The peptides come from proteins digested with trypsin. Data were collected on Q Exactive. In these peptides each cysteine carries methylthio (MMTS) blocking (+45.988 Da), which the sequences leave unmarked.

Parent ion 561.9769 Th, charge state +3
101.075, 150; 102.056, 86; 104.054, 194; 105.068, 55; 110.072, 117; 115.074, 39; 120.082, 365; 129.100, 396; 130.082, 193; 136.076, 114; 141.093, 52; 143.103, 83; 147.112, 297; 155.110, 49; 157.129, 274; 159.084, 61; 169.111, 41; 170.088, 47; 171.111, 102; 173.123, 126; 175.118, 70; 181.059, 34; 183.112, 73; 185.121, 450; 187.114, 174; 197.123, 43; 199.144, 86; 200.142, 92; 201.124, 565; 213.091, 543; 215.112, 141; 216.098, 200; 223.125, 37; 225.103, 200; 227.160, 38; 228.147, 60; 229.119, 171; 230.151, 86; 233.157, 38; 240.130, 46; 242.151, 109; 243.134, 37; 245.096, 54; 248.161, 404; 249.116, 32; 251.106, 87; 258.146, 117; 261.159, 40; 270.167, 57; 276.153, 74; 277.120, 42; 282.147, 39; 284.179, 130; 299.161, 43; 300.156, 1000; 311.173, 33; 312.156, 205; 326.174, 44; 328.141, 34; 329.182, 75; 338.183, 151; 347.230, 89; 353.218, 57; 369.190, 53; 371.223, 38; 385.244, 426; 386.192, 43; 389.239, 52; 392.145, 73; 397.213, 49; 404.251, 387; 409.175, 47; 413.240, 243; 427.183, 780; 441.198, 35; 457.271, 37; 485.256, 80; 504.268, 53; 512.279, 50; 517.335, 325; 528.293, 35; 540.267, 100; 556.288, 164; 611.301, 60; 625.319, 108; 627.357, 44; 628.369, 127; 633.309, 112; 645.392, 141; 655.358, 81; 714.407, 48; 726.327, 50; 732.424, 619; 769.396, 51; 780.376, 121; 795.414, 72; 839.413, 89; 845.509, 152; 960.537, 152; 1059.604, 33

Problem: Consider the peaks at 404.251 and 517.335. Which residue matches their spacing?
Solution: The two peaks differ by 113.084; this matches leucine or isoleucine (L/I), residue mass 113.084.

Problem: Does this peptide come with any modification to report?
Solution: No modifications to list.

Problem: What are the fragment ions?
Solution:
y1	147.112
y2	248.161
y3	347.230
y4	404.251
y5	517.335
y6	645.392
y7	732.424
y8	845.509
y9	960.537
y10	1059.604
b3	300.156
b4	413.240
b6	625.319
b8	839.413
y2-H2O	230.151
y6-NH3	628.369
b3-H2O	282.147
a4	385.244
int. GVT	258.146
int. LSQ-H2O	311.173
int. PDV	312.156
int. DIP	326.174
int. LSQ	329.182
int. PDVD	427.183
int. DIPD	441.198
int. PDVDL	540.267

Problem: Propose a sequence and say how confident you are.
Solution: IADIPDVDLSQLGVTK - confident
Another precursor seems to contribute: SHIFAVNMFEDIEK [z=3] - b3 338.183, y3 389.239, y4 504.268, b5 556.288, y5 633.309, b6 655.358, b7 769.396, y6 780.376